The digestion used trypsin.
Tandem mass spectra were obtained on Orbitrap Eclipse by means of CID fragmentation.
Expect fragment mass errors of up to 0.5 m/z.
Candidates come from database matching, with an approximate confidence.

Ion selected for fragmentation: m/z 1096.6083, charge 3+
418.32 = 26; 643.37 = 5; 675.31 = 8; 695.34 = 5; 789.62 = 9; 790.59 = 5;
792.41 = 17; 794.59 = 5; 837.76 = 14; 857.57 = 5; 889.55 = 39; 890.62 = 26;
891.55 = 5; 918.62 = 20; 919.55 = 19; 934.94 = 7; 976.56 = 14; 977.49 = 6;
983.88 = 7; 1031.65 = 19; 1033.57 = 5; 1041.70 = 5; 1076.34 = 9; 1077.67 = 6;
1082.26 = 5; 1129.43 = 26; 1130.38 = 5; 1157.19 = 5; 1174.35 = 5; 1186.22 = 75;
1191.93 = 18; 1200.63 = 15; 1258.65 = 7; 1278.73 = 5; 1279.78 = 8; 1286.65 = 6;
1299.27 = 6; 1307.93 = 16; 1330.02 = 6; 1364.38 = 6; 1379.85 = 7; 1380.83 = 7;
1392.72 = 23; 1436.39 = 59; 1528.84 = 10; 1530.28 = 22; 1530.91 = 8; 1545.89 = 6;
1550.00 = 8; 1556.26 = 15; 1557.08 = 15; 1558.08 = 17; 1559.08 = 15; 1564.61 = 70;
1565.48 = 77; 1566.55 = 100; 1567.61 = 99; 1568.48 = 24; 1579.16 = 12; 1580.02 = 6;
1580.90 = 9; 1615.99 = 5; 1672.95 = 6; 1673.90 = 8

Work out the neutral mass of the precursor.
3286.803 Da, the result of (m/z minus 1.00728) times 3.

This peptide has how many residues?
A total of 29 residues.

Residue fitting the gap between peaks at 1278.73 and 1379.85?
The gap is 101.12, which matches threonine (T), residue mass 101.05.

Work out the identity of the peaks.
695.34: y7+
792.41: y8+ +P
889.55: y9+ +P
976.56: y10+ +S
1077.67: y11+ +T
1278.73: y13+ +SN
1379.85: y14+ +T
1672.95: y17+ +PPV
1129.43: y22++
1392.72: y27++
418.32: b1+ +(tmtpro)-L
675.31: b4+ +SGI
789.62: b5+ +N
918.62: b6+ +E
1031.65: b7+ +I
1528.84: b11+
1615.99: b12+ +S
1200.63: b20++
790.59: b5+ iso1
890.62: y9+ iso1
977.49: y10+ iso1
1380.83: y14+ iso1

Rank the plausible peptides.
(tmtpro)-LSGINEIPRPFSPPVTSNTSPPPAAPLAR
Chance of being right: 99%

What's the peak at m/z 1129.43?
The peak at m/z 1129.43 belongs to y22++, i.e. the last 22 residues (PRPFSPPVTSNTSPPPAAPLAR), charge 2+.

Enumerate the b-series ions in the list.
b1, b4, b5, b6, b7, b11, b12 and b20.

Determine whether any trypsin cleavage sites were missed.
It has none.

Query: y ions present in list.
y7, y8, y9, y10, y11, y13, y14, y17, y22 and y27.